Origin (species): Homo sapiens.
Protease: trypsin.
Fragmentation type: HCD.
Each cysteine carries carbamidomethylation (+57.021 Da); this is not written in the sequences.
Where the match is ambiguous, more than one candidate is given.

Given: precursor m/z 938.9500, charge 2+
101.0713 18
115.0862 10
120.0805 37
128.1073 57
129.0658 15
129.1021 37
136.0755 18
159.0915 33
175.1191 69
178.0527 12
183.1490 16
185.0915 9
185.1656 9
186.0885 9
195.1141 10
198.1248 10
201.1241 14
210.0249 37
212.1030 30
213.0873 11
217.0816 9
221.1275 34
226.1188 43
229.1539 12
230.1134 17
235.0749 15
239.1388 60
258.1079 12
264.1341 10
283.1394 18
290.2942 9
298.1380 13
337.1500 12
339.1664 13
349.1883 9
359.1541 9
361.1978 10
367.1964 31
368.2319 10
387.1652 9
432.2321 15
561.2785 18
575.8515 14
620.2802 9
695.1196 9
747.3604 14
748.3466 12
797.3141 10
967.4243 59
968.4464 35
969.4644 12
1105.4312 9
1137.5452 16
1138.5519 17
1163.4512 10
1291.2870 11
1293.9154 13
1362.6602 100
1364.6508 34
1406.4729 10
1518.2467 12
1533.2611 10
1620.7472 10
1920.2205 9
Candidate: (+43.01)-ITQEPQGLGYWEAWR (0.99)
Modifications: carbamylation on the N-terminus; Molecular formula: C86H121N23O25; Precursor error: -2.6 ppm; Matched intensity: 31%; Bond coverage: 7 of 14; Source protein: Sperm acrosome membrane-associated protein 3 (SPACA3, Q8IXA5); Residues: 184-198; Organism: Homo sapiens; Measured neutral mass: 1875.885 Da; Residues whose order the peaks leave open: I1-E4, P5-Q6, G7-Y10
Identified fragments:
101.0713 18 immonium Q
115.0862 10 ?
120.0805 37 ?
128.1073 57 ?
129.0658 15 ?
129.1021 37 a1
136.0755 18 immonium Y
159.0915 33 immonium W
175.1191 69 y1
178.0527 12 ?
183.1490 16 ?
185.0915 9 ?
185.1656 9 ?
186.0885 9 ?
195.1141 10 ?
198.1248 10 ?
201.1241 14 ?
210.0249 37 ?
212.1030 30 ?
213.0873 11 ?
217.0816 9 ?
221.1275 34 ?
226.1188 43 ?
229.1539 12 ?
230.1134 17 ?
235.0749 15 ?
239.1388 60 ?
258.1079 12 ?
264.1341 10 ?
283.1394 18 int. PQG
290.2942 9 ?
298.1380 13 ?
337.1500 12 ?
339.1664 13 ?
349.1883 9 ?
359.1541 9 int. TQE
361.1978 10 y2
367.1964 31 ?
368.2319 10 ?
387.1652 9 int. WEA
432.2321 15 y3
561.2785 18 y4
575.8515 14 ?
620.2802 9 ?
695.1196 9 ?
747.3604 14 y5
748.3466 12 ?
797.3141 10 ?
967.4243 59 ?
968.4464 35 ?
969.4644 12 ?
1105.4312 9 ?
1137.5452 16 y9
1138.5519 17 y9 13C
1163.4512 10 ?
1291.2870 11 ?
1293.9154 13 ?
1362.6602 100 y11
1364.6508 34 ?
1406.4729 10 ?
1518.2467 12 ?
1533.2611 10 ?
1620.7472 10 ?
1920.2205 9 ?